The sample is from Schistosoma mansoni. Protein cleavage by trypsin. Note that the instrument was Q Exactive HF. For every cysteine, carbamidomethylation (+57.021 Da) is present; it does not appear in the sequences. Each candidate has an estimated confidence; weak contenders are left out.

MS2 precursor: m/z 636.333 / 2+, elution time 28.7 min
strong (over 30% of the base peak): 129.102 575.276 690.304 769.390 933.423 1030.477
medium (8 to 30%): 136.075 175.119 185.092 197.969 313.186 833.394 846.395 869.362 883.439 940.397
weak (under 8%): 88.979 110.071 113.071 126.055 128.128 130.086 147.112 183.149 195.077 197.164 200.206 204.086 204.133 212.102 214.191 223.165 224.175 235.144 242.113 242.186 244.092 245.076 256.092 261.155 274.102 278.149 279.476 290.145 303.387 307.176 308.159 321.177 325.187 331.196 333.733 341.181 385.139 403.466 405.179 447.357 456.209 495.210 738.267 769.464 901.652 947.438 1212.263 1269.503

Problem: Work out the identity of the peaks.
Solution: 175.12 (y1) | 290.15 (y2) | 575.28 (y5) | 690.30 (y6) | 846.40 (y8) | 933.42 (y9) | 1030.48 (y10) | 242.19 (b2) | 224.18 (b2-H2O) | 214.19 (a2) | 185.09 (internal PS) | 242.11 (internal PSG) | 245.08 (internal ED) | 341.18 (internal PSGV) | 456.21 (internal PSGVN(deam))

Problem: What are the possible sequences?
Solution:
1) KIPSGVN(deam)GVEDR: firm, 99%

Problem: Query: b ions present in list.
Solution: b2.